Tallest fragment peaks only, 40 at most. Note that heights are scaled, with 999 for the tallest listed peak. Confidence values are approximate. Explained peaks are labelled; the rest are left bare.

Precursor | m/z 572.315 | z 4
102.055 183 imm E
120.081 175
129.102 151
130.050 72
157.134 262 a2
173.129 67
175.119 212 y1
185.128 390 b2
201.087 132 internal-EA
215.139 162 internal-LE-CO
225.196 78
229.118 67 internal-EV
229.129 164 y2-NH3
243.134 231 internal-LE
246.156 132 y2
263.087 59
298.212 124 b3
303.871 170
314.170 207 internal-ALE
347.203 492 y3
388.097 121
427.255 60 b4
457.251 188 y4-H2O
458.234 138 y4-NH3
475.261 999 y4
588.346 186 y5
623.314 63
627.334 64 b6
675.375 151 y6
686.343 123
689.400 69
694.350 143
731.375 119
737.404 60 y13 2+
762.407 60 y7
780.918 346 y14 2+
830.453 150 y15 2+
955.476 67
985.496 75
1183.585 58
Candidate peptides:
#1 LALEAEVSELRAELSSLQTAR | 99%
Formula: C97H168N28O35
Calculated mass: 2285.2227 Da
Intensity explained: 76%
Backbone bonds with an ion: 13 of 20
Protein: Myosin-14 (MYH14, Q7Z406)
Position in protein: 1244-1264
Species: Homo sapiens
Neutral mass: 2285.231 Da

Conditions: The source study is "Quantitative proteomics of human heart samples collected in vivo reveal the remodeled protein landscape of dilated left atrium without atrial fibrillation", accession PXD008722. The biological source of the sample is Homo sapiens. Conditions of this sample: material: right atrium biopsy; clinical group: mitral valve regurgitation; fraction: 10. Digest: trypsin. MS2 spectra: HCD, acquired on Q Exactive.